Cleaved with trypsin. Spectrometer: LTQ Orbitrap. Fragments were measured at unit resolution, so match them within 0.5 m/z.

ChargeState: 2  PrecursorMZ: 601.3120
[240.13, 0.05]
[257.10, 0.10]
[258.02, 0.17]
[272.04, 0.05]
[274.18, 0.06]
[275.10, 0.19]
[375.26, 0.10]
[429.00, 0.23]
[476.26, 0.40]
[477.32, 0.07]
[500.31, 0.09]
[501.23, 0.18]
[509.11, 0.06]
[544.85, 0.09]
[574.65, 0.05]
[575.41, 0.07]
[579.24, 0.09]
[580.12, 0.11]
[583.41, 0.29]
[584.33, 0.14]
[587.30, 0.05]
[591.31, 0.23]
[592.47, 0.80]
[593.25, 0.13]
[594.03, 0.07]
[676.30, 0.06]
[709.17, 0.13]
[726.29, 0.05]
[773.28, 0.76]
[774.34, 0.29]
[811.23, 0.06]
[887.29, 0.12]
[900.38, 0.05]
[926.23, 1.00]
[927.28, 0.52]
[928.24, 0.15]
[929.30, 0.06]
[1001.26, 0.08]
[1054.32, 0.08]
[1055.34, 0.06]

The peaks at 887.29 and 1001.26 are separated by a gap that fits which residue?
The spacing of 113.97 matches asparagine (N), whose residue mass is 114.04.

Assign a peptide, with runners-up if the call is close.
LSNNPAETTVR (firm)

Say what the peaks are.
257.10	y2-17
274.18	y2
375.26	y3
429.00	b4
476.26	y4
477.32	y4 13C
501.23	y9^2
509.11	b5-17
544.85	y10^2
579.24	b6-18
580.12	b6-17
587.30	y5-18
592.47	precursor-18^2
676.30	y6
709.17	b7-17
726.29	b7
773.28	y7
774.34	y7 13C
887.29	y8
900.38	a9
1001.26	y9